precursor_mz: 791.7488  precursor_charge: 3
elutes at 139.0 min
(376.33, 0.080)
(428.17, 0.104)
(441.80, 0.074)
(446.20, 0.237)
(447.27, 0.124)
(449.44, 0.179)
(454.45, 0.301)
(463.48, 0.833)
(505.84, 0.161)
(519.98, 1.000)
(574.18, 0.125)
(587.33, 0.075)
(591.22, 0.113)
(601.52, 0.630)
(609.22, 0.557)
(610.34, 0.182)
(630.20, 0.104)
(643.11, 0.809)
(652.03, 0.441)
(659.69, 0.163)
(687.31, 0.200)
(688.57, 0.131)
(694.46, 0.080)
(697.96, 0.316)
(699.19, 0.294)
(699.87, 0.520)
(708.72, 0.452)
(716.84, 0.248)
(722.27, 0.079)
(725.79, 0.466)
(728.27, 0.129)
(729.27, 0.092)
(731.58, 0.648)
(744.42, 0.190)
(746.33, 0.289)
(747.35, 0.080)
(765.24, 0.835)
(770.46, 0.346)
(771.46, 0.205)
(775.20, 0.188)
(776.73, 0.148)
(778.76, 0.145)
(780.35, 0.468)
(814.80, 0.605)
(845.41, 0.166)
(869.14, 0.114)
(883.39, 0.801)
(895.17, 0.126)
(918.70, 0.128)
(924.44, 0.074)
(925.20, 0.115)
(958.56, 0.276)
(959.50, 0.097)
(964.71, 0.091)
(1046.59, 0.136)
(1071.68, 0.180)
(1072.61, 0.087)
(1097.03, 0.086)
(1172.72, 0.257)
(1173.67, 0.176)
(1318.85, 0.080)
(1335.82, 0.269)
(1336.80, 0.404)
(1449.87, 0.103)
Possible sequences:
  [+229.1629]-TDQLTHLYTLIVHPDNTY: very high, 99%
Mods: a TMT 6/10/11-plex tag on the N-terminus; Elemental formula: C105[13C]4H166N25[15N]O33; Calculated mass: 2372.2215 Da; Precursor error: +1.3 ppm; Share of listed intensity explained: 66%; Bond coverage: 13 of 17; Neutral mass: 2372.225 Da; Peptide ends: one end was not made by the enzyme; Residues the ladder does not order: T1-D2, T5-H6, P14-N16
Interpreted peaks: 446.20 b2; 463.48 b6^2; 519.98 b7^2; 574.18 b3; 591.22 y5-H2O; 601.52 b8^2; 609.22 y5; 610.34 y5 isotope; 643.11 b9-H2O^2; 652.03 b9^2; 687.31 b4; 697.96 b16^3; 708.72 b10^2; 728.27 y6-H2O; 731.58 b17^3; 746.33 y6; 747.35 y6 isotope; 765.24 b11^2; 770.46 b5-H2O; 814.80 b12^2; 845.41 y7; 883.39 b13^2; 958.56 y8; 959.50 y8 isotope; 964.71 y16^2; 1071.68 y9; 1072.61 y9 isotope; 1097.03 b17^2; 1172.72 y10; 1173.67 y10 isotope; 1318.85 y11-NH3; 1335.82 y11

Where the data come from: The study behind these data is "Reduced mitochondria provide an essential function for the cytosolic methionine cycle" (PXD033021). The sample derives from Paratrimastix pyriformis. Conditions of this sample: material: cells; tmt channels: differential centrifugation subcellular fractions (LOPIT). The protein sample was treated with trypsin for digestion. For these measurements the instrument was Orbitrap Fusion and fragmentation was done by CID. Expect fragment mass errors of up to 0.5 m/z.